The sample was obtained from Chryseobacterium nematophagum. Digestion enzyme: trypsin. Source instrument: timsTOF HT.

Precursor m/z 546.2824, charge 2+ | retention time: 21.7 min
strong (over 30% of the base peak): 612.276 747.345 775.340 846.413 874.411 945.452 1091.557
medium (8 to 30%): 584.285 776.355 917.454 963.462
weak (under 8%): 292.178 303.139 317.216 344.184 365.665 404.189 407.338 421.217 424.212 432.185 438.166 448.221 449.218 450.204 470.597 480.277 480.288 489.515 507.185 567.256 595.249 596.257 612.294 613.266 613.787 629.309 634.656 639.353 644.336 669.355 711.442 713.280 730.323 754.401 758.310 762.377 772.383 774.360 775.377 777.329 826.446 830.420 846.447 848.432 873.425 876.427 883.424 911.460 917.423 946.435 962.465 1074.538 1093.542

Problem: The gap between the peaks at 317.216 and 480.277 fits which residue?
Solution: The observed gap, 163.061, agrees with the residue mass of tyrosine (Y), 163.063.

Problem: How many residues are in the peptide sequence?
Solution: Its length is 8 residues.

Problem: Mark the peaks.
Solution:
- y(3) +VAK, 317.22
- y(4) +Y, 480.28
- y(6) +EY, 772.38
- b(3) +YRE, 449.22
- b(4) +Y, 612.28
- b(5) +Y, 775.34
- b(6) +V, 874.41
- b(7) +A, 945.45
- y(7)-NH3, 911.46
- b(3)-NH3, 432.19
- b(4)-NH3, 595.25
- b(5)-NH3, 758.31
- a(2), 292.18
- a(3), 421.22
- a(4), 584.29
- a(5), 747.35
- a(6), 846.41
- a(7), 917.45
- parent, 1091.56

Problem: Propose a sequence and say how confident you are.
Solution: YREYYVAK
Estimated probability: 0.99
Other contenders: -

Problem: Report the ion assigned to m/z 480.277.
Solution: mz=480.277; ion=y(4); description=the last 4 residues (YVAK), charge 1+

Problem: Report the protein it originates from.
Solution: DUF5683 domain-containing protein (D1632_14625, A0A3M7LBA7), residues 115 to 122; number of other genes with the same peptide: 1.

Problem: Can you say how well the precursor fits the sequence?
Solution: Calculated m/z: 546.2796; error: +5.0 ppm.